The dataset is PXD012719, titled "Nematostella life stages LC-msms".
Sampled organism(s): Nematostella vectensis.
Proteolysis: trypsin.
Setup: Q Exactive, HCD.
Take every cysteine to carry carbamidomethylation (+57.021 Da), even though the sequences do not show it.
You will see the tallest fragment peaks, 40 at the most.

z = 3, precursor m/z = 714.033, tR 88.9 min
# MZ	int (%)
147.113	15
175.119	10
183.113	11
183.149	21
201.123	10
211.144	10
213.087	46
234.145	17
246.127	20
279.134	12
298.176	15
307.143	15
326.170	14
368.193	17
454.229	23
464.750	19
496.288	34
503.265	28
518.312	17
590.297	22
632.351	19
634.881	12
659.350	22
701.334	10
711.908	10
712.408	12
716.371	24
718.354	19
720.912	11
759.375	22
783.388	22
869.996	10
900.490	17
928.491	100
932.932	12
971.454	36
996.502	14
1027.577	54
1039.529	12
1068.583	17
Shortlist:
* (carb)-GYKPGGGVPDIQPIQSPVCK	30%
* something unlisted	70%
Ion assignments: y1 (147.113) | y2 (307.143) | int. PDI (326.170) | int. PGGGV (368.193) | int. PDIQ (454.229) | y8^2 (464.750) | y4 (503.265) | y5 (590.297) | y6-17 (701.334) | y6 (718.354) | b8 (759.375) | y8 (928.491) | b10 (971.454) | y9-17 (1039.529)